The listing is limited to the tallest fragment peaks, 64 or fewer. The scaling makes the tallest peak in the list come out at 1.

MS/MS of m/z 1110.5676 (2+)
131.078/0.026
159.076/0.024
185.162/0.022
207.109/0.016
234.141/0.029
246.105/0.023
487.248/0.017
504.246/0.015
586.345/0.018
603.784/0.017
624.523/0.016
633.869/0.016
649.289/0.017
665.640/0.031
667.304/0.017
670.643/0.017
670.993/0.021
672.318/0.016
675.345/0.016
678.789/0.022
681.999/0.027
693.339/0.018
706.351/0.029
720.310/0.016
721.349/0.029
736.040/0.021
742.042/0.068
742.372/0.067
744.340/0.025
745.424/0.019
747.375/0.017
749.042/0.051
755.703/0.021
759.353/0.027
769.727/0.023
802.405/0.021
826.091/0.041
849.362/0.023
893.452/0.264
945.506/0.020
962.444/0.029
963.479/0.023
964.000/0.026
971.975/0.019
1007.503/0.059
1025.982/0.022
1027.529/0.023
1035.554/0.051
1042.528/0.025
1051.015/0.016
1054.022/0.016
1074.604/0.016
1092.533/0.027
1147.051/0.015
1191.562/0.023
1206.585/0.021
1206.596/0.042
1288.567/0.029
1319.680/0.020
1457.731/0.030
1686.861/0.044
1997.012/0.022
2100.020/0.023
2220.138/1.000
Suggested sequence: SASAGLDTVVLQANPNYWVSK
Assignment confidence: 0.90
Modifications: none | Theoretical neutral mass: 2219.1222 Da | Error: -0.7 ppm | Intensity explained: 52% | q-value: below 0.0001 | From protein: PepT family ABC transporter substrate-binding component (CSP5_1067, A0A1N5UQ54) | Residues: 278-298 | Stretches of unproven order: S1-A2, A4-L6, D7-V9, Q12-A13, P15-V19, S20-K21
Assigned peaks:
234.14: y2
893.45: y7
1007.50: y8
1206.59: y10
1319.68: y11
159.08: b2
246.11: b3
487.25: b6
802.41: b9
2220.14: precursor

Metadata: Sample source (organism): Cuniculiplasma divulgatum. Recorded for this sample: strain: S5 (JCM 30642T); material: cells; medium: modified DSMZ medium 88. The proteins were cleaved with trypsin.